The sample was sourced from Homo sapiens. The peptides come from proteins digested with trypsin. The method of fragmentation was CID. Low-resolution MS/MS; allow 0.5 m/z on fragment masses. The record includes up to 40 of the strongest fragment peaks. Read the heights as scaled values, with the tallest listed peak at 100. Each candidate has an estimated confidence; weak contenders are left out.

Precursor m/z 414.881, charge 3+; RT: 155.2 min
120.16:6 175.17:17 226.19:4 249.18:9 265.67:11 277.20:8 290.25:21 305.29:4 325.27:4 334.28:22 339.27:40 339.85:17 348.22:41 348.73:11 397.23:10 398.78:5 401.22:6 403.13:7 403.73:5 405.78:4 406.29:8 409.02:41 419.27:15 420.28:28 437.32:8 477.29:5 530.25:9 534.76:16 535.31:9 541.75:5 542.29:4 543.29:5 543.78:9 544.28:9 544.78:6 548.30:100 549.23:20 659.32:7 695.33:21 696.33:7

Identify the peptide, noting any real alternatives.
DK[TMTpro]FEEDR
Confidence in the match: highly likely, 95%

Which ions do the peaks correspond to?
120.16 → immonium F
175.17 → y1
265.67 → y4-H2O 2+ or b2-H2O 2+
290.25 → y2
339.27 → y5-H2O 2+ or b3-H2O 2+
348.22 → y5 2+ or b3 2+
401.22 → y3-H2O
403.73 → b4-H2O 2+
409.02 → precursor-H2O 3+
419.27 → y3
477.29 → b5 2+
530.25 → y4-H2O or b2-H2O
534.76 → b6 2+
548.30 → y4
549.23 → y4 isotope
695.33 → y5
696.33 → y5 isotope

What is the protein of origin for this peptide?
Acetyl-CoA carboxylase 1 (ACACA, Q13085), residues 1362 to 1368.

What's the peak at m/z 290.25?
At m/z 290.25 the ion is y2, which denotes the last 2 residues (DR), charge 1+.

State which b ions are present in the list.
b5 and b6.